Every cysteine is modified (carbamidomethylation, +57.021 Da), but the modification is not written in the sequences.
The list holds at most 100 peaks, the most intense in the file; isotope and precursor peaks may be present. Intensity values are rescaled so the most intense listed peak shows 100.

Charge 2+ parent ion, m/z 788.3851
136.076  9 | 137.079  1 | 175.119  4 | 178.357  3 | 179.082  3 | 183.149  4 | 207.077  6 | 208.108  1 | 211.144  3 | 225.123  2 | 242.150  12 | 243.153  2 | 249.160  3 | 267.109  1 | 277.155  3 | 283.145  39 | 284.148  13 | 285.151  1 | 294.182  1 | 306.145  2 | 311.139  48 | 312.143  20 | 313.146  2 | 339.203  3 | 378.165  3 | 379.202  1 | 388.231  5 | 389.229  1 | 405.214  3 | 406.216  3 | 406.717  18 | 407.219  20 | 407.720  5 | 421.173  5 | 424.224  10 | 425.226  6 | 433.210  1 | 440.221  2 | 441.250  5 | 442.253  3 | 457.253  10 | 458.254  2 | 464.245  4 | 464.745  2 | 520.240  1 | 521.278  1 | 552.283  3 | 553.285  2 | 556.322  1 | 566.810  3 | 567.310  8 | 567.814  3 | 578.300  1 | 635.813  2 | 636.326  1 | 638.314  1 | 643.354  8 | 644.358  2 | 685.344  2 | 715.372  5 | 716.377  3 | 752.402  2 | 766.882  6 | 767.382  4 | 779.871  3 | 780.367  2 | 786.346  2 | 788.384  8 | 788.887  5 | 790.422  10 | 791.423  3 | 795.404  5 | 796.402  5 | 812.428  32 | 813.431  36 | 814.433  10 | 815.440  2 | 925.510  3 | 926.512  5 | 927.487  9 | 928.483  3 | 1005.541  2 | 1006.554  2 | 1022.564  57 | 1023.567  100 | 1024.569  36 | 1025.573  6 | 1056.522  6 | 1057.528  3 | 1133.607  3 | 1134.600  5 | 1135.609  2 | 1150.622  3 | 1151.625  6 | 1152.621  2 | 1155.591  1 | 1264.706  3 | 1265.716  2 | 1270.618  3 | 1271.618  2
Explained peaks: 175.12 is y_1, 457.25 is y_4, 556.32 is y_5, 643.35 is y_6, 790.42 is y_7, 927.49 is y_8, 464.25 is y_8++, 1056.52 is y_9, 1155.59 is y_10, 578.30 is y_10++, 1270.62 is y_11, 635.81 is y_11++, 685.34 is y_12++, 207.08 is b_1, 306.15 is b_2, 421.17 is b_3, 520.24 is b_4, 786.35 is b_6, 440.22 is y_4-NH3, 179.08 is a_1, 779.87 is precursor-NH3++, 788.38 is precursor++, 136.08 is imm(Y), 137.08 is imm(Y) iso1, 458.25 is y_4 iso1, 464.75 is y_8++ iso1, 644.36 is y_6 iso1, 780.37 is precursor-NH3++ iso1, 788.89 is precursor++ iso1, 791.42 is y_7 iso1, 928.48 is y_8 iso1, 1057.53 is y_9 iso1, 1271.62 is y_11 iso1
Matches:
- [Carbamyl]-YVDVEHFSVPQGR, probability 0.85
- something else, probability 0.15
Calculated monoisotopic mass: 1574.7478 Da
Error: +5.0 ppm
Matched intensity: 17%
Cleavages seen: 10 of 12

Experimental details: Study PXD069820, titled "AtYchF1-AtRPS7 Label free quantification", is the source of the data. The analysed material came from Arabidopsis thaliana. Sample details: material: whole seedlings; time: 11 days old. The peptides result from digestion with trypsin. Spectra were acquired by HCD fragmentation; the instrument was Orbitrap Fusion Lumos.